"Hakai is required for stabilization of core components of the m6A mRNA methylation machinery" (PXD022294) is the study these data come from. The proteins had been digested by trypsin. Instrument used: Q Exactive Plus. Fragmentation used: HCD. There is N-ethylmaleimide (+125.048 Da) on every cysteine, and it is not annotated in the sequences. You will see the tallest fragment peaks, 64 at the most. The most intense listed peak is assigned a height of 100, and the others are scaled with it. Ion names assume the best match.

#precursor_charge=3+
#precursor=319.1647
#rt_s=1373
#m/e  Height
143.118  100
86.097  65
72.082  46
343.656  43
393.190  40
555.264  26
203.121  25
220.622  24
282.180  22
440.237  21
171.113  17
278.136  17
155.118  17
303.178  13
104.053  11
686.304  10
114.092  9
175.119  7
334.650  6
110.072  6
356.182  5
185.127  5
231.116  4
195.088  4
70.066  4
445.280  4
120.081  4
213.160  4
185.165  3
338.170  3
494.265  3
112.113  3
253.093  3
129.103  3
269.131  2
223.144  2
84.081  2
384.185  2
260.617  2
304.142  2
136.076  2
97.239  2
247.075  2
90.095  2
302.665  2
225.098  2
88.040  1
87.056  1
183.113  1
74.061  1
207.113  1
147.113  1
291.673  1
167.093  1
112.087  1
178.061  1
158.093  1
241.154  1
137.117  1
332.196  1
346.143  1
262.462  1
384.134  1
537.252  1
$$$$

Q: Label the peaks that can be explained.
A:
- 175.119: y1+ +R
- 303.178: y3+ +GA
- 440.237: y4+ +H
- 220.622: y4++
- 555.264: y5+ +D
- 278.136: y5++
- 686.304: y6+ +M
- 343.656: y6++
- 393.190: y7++ +V
- 262.462: y7+++
- 171.113: b2+ +GL
- 158.093: y1-NH3+
- 537.252: y5-H2O+
- 269.131: y5-H2O++
- 334.650: y6-H2O++
- 384.185: y7-H2O++
- 143.118: a2+
- 167.093: HG-CO internal
- 185.165: LV-CO internal
- 195.088: HG internal
- 203.121: VM-CO internal
- 213.160: LV internal
- 225.098: DH-CO internal
- 231.116: VM internal
- 247.075: MD internal
- 253.093: DH internal
- 346.143: VMD internal
- 384.134: MDH internal
- 72.082: immonium V
- 86.097: immonium L/I
- 88.040: immonium D
- 104.053: immonium M
- 110.072: immonium H
- 112.087: immonium R-NH3

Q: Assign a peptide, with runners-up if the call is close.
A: GLVMDHGAR (confident, 99%)